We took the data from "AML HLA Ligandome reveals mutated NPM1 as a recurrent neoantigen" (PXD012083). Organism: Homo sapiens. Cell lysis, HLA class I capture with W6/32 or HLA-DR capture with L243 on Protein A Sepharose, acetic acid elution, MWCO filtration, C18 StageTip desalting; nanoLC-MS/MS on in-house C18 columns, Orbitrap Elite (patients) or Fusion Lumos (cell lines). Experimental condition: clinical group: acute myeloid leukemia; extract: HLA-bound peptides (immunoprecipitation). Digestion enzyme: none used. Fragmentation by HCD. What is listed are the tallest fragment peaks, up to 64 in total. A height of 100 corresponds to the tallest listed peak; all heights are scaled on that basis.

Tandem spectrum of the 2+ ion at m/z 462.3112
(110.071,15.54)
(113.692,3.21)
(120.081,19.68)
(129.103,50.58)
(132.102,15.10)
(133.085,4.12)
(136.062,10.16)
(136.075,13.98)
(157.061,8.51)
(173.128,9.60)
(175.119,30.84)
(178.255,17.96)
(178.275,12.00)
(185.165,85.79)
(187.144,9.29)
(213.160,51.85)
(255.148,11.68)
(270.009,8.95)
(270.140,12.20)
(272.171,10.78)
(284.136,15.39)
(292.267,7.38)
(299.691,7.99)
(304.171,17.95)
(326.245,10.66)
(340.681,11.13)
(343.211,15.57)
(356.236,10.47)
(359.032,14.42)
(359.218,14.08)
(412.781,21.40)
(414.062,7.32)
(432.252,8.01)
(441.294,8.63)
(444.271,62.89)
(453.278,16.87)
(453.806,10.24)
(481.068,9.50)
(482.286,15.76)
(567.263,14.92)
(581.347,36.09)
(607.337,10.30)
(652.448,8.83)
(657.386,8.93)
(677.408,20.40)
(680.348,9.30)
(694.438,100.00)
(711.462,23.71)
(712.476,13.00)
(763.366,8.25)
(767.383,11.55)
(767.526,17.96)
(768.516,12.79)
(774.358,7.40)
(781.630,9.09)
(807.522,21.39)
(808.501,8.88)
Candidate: VIIVRAPR
Reliability: almost certain
Alternatives: -
Modified residues: none; Theoretical neutral mass: 922.6076 Da; Mass error: +0.2 ppm; Intensity explained: 46%; Backbone bonds with an ion: 6 of 7; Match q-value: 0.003; Source protein: Amino acid transporter heavy chain SLC3A2 (SLC3A2, P08195); Protein positions: 202-209; Species: Homo sapiens; Order taken from the database: V4-R5
Ion assignments: 175.119: y1+ | 272.171: y2+ | 343.211: y3+ | 299.691: y5++ | 711.462: y6+ | 356.236: y6++ | 412.781: y7++ | 213.160: b2+ | 326.245: b3+ | 652.448: b6+ | 255.148: y2-NH3+ | 482.286: y4-NH3+ | 581.347: y5-NH3+ | 694.438: y6-NH3+ | 807.522: y7-NH3+ | 185.165: a2+ | 453.806: parent-NH3++